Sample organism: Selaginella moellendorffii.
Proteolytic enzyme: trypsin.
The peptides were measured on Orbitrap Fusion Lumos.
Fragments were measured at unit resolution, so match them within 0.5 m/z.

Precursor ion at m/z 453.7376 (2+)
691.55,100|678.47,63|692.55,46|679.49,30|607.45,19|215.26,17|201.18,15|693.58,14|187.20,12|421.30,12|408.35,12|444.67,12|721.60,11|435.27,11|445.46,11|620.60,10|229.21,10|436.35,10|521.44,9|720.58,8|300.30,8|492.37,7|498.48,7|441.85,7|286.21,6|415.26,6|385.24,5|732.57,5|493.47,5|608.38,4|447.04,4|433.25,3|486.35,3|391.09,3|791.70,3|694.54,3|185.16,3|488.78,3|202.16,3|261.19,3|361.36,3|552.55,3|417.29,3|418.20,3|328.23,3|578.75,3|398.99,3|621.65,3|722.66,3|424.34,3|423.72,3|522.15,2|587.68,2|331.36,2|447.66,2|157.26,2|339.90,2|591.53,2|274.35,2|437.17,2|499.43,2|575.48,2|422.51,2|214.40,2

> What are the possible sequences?
DLADAFVR
Match confidence: 99%

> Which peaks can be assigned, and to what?
157.26,y1-H2O
201.18,a2
229.21,b2
274.35,y2
300.30,b3
415.26,b4
421.30,y3
444.67,prec-H2O 2+
486.35,b5
492.37,y4
607.45,y5
608.38,y5 isotope
678.47,y6
679.49,y6 isotope
732.57,b7

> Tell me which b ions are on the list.
b2, b3, b4, b5 and b7.

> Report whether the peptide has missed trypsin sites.
There are none.

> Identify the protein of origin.
NAD-dependent epimerase/dehydratase domain-containing protein (SELMODRAFT_110839, D8S7Z7), residues 228 to 235 (not unique: other genes encoding it, 1).